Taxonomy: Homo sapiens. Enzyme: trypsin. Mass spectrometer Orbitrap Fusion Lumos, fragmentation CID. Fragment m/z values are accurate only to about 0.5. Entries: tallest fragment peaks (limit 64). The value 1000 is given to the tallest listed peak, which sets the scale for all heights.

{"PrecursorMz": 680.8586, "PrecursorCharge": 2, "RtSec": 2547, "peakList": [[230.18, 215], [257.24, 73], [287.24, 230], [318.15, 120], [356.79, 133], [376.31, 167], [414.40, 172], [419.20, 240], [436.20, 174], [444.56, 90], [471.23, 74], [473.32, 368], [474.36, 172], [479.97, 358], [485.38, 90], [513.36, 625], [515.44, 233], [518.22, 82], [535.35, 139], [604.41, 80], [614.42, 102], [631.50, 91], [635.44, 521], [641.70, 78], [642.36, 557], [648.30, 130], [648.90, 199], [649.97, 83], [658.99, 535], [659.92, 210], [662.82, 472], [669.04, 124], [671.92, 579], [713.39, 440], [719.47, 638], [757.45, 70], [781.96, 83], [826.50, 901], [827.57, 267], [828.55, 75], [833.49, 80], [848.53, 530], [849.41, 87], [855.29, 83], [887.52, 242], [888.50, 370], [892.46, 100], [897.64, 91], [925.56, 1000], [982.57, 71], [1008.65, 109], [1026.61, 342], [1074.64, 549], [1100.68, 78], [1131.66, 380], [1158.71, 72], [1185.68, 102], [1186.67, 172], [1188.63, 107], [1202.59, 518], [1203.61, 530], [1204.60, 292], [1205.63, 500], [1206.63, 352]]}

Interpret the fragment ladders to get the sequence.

Precursor record: m/z 680.8586 | charge 2+ | neutral mass 1359.703 Da.

In the y series, reading runs from the C-terminus and begins at water plus a proton (19.018):
y 436.20: +417.18 = a gap of unknown composition
y 535.35: +99.15 = V
y 648.30: +112.95 = L/I
y 719.47: +71.17 = A
y 848.53: +129.06 = E
y 1074.64: +226.11 = a gap that may be E + P, or L/I + L/I (this step gives no order)
Delta mass, final y ion to intact peptide (MH+): 286.07 = G with the terminal +229.16

Starting from a proton (1.007), the b series reads from the N-terminus:
b1 287.24: +286.23 = G with the terminal +229.16
b3 513.36: +226.12 = a gap that may be E + P, or L/I + L/I (this step gives no order)
b4 642.36: +129.00 = E
b5 713.39: +71.03 = A
b6 826.50: +113.11 = L/I
b7 925.56: +99.06 = V
b8 1026.61: +101.05 = T
b9 1186.67: +160.06 = C(+57.02)
From the final b ion to the whole peptide (MH+ minus water): 156.03 = R

What the steps support is [TMT6plex]-G[226.12 Da]EALVTC[Carbamidomethyl]R; they leave the rest open. Mass does not tell L from I, so L stands for either.

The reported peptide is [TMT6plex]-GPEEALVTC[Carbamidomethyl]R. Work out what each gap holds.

The gap of 226.12 is PE, calculated 226.095.
Calculated mass 1359.702 Da; observed 1359.703 Da.

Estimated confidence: 99%
Annotation: 287.24 [b1], 318.15 [y2-NH3], 419.20 [y3-NH3], 436.20 [y3], 485.38 [a3], 513.36 [b3], 518.22 [y4-NH3], 535.35 [y4], 614.42 [a4], 642.36 [b4], 648.30 [y5], 671.92 [prec-H2O²⁺], 713.39 [b5], 719.47 [y6], 826.50 [b6], 827.57 [b6 isotope], 848.53 [y7], 849.41 [y7 isotope], 925.56 [b7], 1008.65 [b8-H2O], 1026.61 [b8], 1074.64 [y9], 1158.71 [a9], 1186.67 [b9]